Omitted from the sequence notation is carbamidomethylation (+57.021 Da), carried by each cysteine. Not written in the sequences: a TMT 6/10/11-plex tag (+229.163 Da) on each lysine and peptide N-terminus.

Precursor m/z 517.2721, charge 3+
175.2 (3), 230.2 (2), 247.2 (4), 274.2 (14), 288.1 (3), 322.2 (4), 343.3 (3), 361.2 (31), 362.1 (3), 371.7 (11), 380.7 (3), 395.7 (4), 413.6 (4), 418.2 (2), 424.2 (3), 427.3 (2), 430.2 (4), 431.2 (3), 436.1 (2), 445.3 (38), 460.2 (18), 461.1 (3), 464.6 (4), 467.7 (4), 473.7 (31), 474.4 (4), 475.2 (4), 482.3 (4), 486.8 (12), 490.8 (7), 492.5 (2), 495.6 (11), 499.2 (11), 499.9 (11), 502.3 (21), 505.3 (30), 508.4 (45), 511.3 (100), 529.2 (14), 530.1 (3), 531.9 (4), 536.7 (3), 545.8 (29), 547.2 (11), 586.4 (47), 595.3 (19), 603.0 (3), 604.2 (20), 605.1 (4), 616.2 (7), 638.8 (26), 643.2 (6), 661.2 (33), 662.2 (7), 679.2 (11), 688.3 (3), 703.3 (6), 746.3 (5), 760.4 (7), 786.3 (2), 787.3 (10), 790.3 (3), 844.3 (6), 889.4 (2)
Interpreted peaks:
- y1, 175.2
- y2, 274.2
- y3, 361.2
- y3 isotope, 362.1
- y8++, 395.7
- y9++, 424.2
- b2, 430.2
- b7++, 445.3
- y4, 460.2
- y4 isotope, 461.1
- y10++, 467.7
- b8++, 473.7
- b9++ or y11-H2O++, 502.3
- b3, 529.2
- b3 isotope, 530.1
- b10++, 545.8
- y5, 547.2
- b11-H2O++ or y6-H2O, 586.4
- b11++, 595.3
- y6, 604.2
- y6 isotope, 605.1
- b4, 616.2
- b12++, 638.8
- y7, 661.2
- y7 isotope, 662.2
- b13-H2O++, 679.2
- b5, 703.3
- b6, 760.4
- y8, 790.3
- b7, 889.4
Top candidate: EAVSSGEGGSVSVR (prob. 0.99)
Chemical formula: C60[13C]4H109N18[15N]O25 | Error: -0.1 ppm | Bonds covered: 12 of 13 | Organism: Mus musculus

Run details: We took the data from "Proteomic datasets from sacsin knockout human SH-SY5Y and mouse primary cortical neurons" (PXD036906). Biological source: Mus musculus. Cleavage enzyme: trypsin. Note that fragmentation was by CID. MS2 resolution: low (0.5 m/z tolerance).